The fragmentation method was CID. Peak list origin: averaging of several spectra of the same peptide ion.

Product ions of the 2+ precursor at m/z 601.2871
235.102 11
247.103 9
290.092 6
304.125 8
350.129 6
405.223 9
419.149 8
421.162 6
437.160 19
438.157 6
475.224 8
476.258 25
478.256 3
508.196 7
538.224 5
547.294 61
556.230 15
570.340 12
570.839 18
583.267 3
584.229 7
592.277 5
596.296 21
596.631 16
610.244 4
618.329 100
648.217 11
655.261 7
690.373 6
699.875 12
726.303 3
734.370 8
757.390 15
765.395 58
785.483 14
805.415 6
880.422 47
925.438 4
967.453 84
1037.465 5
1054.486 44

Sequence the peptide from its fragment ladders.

Precursor neutral mass is 1200.560 Da (m/z 601.2871, charge state 2+).

Series: y; read from: C-terminus; start: water plus a proton (19.018):
y? 405.223: +386.205 = a gap, not read here
y? 476.258: +71.035 = A
y? 547.294: +71.036 = A
y? 618.329: +71.035 = A
y? 765.395: +147.066 = F
y? 880.422: +115.027 = D
y? 967.453: +87.031 = S
y? 1054.486: +87.033 = S
From the last y ion to the intact peptide (MH+): 147.08 = F

Reading the b ions from the N-terminus, with a proton (1.007) as the start:
b2 235.102: +234.095 = a gap that fits A + Y, or F + S, or H + P (order open)
b4 437.160: +202.058 = a gap that fits A + M, or C + V, or D + S (order open)
b5 584.229: +147.069 = F
b6 655.261: +71.032 = A
b7 726.303: +71.042 = A

Together the steps give FSSDFAAA[386.205], with each open stretch written as its mass.

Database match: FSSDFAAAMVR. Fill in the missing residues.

386.205 Da is MVR, whose residues add up to 386.210.
The peptide's calculated mass is 1200.560 Da.

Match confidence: 0.99
Peak annotations: 405.223 = y_3, 476.258 = y_4, 547.294 = y_5, 618.329 = y_6, 765.395 = y_7, 880.422 = y_8, 967.453 = y_9, 1054.486 = y_10, 235.102 = b_2, 437.160 = b_4, 584.229 = b_5, 655.261 = b_6, 726.303 = b_7, 475.224 = y_9-H2O++, 1037.465 = y_10-NH3, 304.125 = b_3-H2O, 419.149 = b_4-H2O, 556.230 = a_5, 592.277 = parent-H2O++, 290.092 = SSD internal, 350.129 = SDF internal, 421.162 = SDFA internal, 438.157 = b_4 isotope